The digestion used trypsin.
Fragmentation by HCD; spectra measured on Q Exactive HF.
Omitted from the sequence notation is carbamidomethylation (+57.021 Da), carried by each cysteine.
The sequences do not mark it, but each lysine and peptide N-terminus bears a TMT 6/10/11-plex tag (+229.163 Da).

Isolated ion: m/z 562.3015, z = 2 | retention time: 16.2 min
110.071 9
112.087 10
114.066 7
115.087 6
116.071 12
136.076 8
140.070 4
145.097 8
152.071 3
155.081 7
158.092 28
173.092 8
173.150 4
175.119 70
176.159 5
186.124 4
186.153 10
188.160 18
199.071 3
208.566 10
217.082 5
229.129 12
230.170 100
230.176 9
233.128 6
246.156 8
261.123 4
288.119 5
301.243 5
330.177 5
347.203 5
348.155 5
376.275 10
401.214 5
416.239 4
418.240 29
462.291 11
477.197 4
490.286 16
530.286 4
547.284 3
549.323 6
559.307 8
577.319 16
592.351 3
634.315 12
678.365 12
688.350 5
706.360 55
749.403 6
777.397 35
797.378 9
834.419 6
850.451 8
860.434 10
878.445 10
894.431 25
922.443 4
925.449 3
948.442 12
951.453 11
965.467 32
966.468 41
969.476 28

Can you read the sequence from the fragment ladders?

At charge 2+, a precursor m/z of 562.3015 gives a neutral mass of 1122.588 Da.

y series (read from the C-terminus; start 19.018, water plus a proton):
y1 175.119: +156.101 = R
y2 246.156: +71.037 = A
y3 347.203: +101.047 = T
y4 418.240: +71.037 = A
y5 547.284: +129.044 = E
y6 634.315: +87.031 = S
y7 797.378: +163.063 = Y
From the last y ion to the whole peptide (MH+): 326.22 = P with the terminal +229.16

b ions in order from the N-terminus, measured from a proton (1.007):
b2 490.286: +489.279 = tentatively L/I + M(+15.99), or P + Y, after taking off the terminal +229.16, order unknown
b3 577.319: +87.033 = S
b4 706.360: +129.041 = E
b5 777.397: +71.037 = A
b6 878.445: +101.048 = T
Interval from the last b ion to the full peptide (MH+ less H2O): 227.14 = tentatively A + R, or L/I + N, or Q + V, order unknown

This spectrum was matched to PYSEATAR, which has a computed mass of 1122.587 Da.

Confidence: 99%
Fragment matches: 175.119 y_1, 246.156 y_2, 347.203 y_3, 418.240 y_4, 547.284 y_5, 634.315 y_6, 797.378 y_7, 490.286 b_2, 577.319 b_3, 706.360 b_4, 777.397 b_5, 878.445 b_6, 158.092 y_1-NH3, 229.129 y_2-NH3, 330.177 y_3-NH3, 401.214 y_4-NH3, 559.307 b_3-H2O, 688.350 b_4-H2O, 860.434 b_6-H2O, 462.291 a_2, 549.323 a_3, 678.365 a_4, 749.403 a_5, 850.451 a_6, 145.097 int AT-CO, 155.081 int AT-H2O, 173.092 int AT, 199.071 int SE-H2O, 217.082 int SE, 288.119 int SEA, 112.087 imm(R-NH3), 136.076 imm(Y), 230.170 cleaved tag